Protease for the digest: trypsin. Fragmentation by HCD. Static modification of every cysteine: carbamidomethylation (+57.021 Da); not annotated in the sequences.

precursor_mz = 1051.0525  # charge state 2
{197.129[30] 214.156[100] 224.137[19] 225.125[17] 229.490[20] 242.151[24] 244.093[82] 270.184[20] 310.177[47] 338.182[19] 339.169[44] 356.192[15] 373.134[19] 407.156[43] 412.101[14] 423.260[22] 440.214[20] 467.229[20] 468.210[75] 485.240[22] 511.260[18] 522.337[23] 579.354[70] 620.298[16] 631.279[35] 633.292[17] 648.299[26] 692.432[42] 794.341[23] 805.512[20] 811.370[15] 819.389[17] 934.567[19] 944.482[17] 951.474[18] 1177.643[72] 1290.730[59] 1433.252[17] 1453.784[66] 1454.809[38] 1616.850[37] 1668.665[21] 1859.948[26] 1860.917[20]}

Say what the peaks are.
310.177 is y_2 +YK, 423.260 is y_3 +I, 522.337 is y_4 +V, 579.354 is y_5 +G, 692.432 is y_6 +I, 805.512 is y_7 +I, 934.567 is y_8 +E, 1177.643 is y_10 +NE, 1290.730 is y_11 +I, 1453.784 is y_12 +Y, 1616.850 is y_13 +Y, 1859.948 is y_15 +NE, 242.151 is b_2 +QI, 356.192 is b_3 +N, 485.240 is b_4 +E, 648.299 is b_5 +Y, 811.370 is b_6 +Y, 224.137 is b_2-H2O, 225.125 is b_2-NH3, 338.182 is b_3-H2O, 339.169 is b_3-NH3, 467.229 is b_4-H2O, 468.210 is b_4-NH3, 631.279 is b_5-NH3, 794.341 is b_6-NH3, 214.156 is a_2, 244.093 is int(NE), 270.184 is int(IGV), 373.134 is int(NEE), 407.156 is int(NEY)

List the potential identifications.
QINEYYINEEIIGVIYK
Match confidence: near certain, 99%

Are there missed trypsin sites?
Count: 0.